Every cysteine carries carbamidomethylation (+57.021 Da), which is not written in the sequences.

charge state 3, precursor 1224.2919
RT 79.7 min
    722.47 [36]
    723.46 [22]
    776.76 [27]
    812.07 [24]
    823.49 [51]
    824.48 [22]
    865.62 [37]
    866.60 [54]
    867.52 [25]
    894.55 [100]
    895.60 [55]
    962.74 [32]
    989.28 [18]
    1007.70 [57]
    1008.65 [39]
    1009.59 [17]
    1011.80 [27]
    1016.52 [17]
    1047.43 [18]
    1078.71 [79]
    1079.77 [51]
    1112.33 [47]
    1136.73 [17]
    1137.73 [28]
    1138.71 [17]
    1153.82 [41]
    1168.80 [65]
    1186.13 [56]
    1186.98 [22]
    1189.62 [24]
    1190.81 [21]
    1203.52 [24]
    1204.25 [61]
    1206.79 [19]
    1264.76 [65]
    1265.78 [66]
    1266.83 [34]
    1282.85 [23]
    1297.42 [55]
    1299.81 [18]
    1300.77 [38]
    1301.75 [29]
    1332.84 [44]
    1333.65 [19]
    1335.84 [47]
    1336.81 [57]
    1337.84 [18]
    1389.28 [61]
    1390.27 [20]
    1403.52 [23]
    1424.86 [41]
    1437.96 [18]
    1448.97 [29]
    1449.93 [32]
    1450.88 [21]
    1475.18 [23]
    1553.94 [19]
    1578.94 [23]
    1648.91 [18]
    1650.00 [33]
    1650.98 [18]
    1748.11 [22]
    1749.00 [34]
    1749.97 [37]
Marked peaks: 722.47 y6, 723.46 y6 13C, 823.49 y7, 824.48 y7 13C, 866.60 b8, 867.52 b8 13C, 894.55 y8, 895.60 y8 13C, 962.74 b19^2, 1007.70 y9, 1008.65 y9 13C, 1047.43 b21^2, 1078.71 y10, 1079.77 y10 13C, 1112.33 b22^2, 1137.73 b11, 1138.71 b11 13C, 1168.80 b23^2, 1186.13 y23^2, 1204.25 b24^2, 1264.76 y11, 1282.85 b12-18, 1297.42 b25^2, 1300.77 b12, 1301.75 b12 13C, 1332.84 b26^2, 1335.84 y12, 1389.28 b27^2, 1403.52 y27^2, 1424.86 b28^2, 1437.96 b13, 1448.97 y13, 1449.93 y13 13C, 1475.18 b29^2, 1648.91 y15, 1748.11 y16, 1749.00 b34^2
Candidate peptides:
* N[+0.9840]ARPIVVDATVYHN[+0.9840]AGAGDVAELAWAIATGVEYVR (confidence 0.45)
* something unlisted (confidence 0.55)
Observed mass: 3669.854 Da

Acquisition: The sample under study is from Cutibacterium granulosum DSM 20700. Protease used: trypsin. The instrument in this experiment was Orbitrap Fusion Lumos; ions were fragmented by CID. Expect fragment mass errors of up to 0.5 m/z.